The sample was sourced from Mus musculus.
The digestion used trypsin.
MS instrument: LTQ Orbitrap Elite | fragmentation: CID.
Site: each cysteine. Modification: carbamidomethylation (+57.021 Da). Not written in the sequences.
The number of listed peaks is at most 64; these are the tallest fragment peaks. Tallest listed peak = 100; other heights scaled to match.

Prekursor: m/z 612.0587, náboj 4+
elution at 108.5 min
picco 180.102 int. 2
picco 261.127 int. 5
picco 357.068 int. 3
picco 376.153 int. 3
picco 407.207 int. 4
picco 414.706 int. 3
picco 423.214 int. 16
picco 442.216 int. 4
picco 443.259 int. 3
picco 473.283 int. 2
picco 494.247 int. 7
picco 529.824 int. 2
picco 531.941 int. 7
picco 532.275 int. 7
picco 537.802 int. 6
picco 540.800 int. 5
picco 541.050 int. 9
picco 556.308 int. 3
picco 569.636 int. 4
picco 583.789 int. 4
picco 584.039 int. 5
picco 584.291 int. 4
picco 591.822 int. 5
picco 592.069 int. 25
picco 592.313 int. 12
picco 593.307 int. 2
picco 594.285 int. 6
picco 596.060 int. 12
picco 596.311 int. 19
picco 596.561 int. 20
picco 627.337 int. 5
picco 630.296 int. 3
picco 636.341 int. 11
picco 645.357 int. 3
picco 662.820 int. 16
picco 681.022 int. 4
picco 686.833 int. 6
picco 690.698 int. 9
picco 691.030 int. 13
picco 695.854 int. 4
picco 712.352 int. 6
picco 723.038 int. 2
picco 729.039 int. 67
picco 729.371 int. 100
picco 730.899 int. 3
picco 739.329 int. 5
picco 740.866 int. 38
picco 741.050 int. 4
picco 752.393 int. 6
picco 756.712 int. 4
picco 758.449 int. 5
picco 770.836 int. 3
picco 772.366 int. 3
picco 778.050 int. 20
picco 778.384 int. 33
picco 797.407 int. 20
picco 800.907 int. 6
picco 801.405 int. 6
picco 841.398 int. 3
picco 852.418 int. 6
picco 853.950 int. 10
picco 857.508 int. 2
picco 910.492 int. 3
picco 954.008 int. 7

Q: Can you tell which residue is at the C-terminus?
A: Arginine, written R.

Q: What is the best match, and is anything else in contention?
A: IM[Oxidation]DYSLLLGVHNIDQQERER
Match probability: 0.99
Alternatives: none in contention

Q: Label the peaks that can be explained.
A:
729.371	y(18)^3 iso1
729.039	y(18)^3
740.866	y(12)^2
778.384	y(19)^3 iso1
797.407	y(13)^2
596.561	parent-CH4SO^4 iso2
778.050	y(19)^3
596.311	parent-CH4SO^4 iso1
423.214	y(6)^2
662.820	y(10)^2
691.030	y(17)^3 iso1
596.060	parent-CH4SO^4
636.341	y(16)^3
853.950	y(14)^2
690.698	y(17)^3
532.275	y(13)^3 iso1
954.008	y(16)^2
494.247	y(12)^3
531.941	y(13)^3
801.405	b(14)^2 iso1
852.418	b(7)
594.285	y(9)^2
712.352	y(11)^2
800.907	b(14)^2
739.329	b(6)
584.039	y(19)^4 iso1
261.127	b(2)
569.636	y(14)^3
584.291	y(19)^4 iso2
442.216	y(10)^3
583.789	y(19)^4
376.153	b(3)
910.492	y(15)^2
414.706	y(6)-NH3^2